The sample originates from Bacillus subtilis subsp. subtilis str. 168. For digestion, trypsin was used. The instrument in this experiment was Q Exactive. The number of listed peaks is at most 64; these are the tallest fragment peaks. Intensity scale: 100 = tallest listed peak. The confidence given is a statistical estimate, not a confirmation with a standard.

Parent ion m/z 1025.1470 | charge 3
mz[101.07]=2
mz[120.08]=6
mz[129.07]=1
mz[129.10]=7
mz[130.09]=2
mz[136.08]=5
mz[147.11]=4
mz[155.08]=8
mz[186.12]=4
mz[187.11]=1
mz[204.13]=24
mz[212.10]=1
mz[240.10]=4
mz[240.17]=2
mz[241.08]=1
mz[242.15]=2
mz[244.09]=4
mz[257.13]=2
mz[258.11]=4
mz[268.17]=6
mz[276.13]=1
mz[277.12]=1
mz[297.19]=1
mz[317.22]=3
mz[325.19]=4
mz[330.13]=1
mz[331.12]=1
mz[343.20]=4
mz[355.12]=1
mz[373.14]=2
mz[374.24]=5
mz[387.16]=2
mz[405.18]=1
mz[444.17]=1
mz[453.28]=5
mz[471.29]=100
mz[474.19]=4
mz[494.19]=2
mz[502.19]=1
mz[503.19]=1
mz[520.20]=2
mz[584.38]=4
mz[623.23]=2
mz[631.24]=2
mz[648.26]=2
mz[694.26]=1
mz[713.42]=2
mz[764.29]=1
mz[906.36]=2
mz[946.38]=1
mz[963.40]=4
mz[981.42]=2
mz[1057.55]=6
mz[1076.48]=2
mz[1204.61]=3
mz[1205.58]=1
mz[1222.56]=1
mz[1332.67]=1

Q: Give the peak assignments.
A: 101.07: Q immonium, 120.08: F immonium, 129.10: y1-H2O+, 130.09: y1-NH3+, 136.08: Y immonium, 147.11: y1+, 155.08: internal-PG, 186.12: y2-H2O+, 187.11: y2-NH3+, 204.13: y2+, 240.10: internal-EQ-H2O, 242.15: internal-IQ, 244.09: internal-NE, 257.13: internal-QQ, 258.11: internal-EQ, 268.17: internal-IPG, 276.13: internal-QF, 277.12: internal-FE, 317.22: y3+, 325.19: internal-PGIG, 330.13: internal-EEA, 331.12: internal-SNE, 355.12: internal-NEE-H2O, 373.14: internal-NEE, 374.24: y4+, 405.18: internal-QFE, 444.17: internal-NEEA, 471.29: y5+, 494.19: b4+, 520.20: internal-QFED, 584.38: y6+, 623.23: b5+, 694.26: b6+, 713.42: y7+, 963.40: b9-H2O+, 981.42: b9+, 1057.55: y10+, 1076.48: b10-H2O+, 1204.61: y11+, 1222.56: b11+, 1332.67: y12+

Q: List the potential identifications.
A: YSNEEASSIIQQFEDQFSEQEIPGIGK (almost certain, 99%)

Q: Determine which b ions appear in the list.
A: b4, b5, b6, b9 and b11.